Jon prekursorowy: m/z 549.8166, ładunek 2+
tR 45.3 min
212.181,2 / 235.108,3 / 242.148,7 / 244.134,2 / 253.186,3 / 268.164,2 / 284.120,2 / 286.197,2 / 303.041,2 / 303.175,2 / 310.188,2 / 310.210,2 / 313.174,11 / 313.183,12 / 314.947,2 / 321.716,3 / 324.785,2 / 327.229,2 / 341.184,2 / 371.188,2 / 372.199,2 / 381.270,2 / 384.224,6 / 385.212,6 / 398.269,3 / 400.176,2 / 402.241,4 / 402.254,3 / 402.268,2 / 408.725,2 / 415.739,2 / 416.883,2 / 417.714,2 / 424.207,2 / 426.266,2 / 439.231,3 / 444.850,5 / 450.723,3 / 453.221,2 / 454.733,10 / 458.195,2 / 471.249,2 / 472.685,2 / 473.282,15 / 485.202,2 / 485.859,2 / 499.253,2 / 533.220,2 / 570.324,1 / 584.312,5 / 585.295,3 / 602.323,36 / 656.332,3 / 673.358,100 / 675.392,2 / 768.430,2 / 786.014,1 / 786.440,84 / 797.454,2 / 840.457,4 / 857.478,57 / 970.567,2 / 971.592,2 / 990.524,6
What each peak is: {"y2+ +QR": 303.175, "y3+ +V": 402.241, "y4+ +A": 473.282, "y5+ +E": 602.323, "y6+ +A": 673.358, "y7+ +L": 786.440, "y8+ +A": 857.478, "y9+ +L": 970.567, "b3+ +GAL": 242.148, "b4+ +A": 313.183, "b5+ +L": 426.266, "y3-NH3+": 385.212, "y5-H2O+": 584.312, "y5-NH3+": 585.295, "y6-NH3+": 656.332, "y7-H2O+": 768.430, "y8-NH3+": 840.457, "internal AEAV": 371.188}
Sequences that fit:
1. GALALAEAVQR [very high, 99%]
Modified residues: none
Mass error: -0.6 ppm
Intensity explained: 74%
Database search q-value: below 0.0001
Protein match: C-1-tetrahydrofolate synthase, cytoplasmic (MTHFD1, A4FUD0)

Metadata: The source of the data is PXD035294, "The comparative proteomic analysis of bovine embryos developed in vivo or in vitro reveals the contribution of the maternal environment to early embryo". In terms of species, the sample is from Bos taurus. Protease for the digest: trypsin. Spectra were acquired on timsTOF.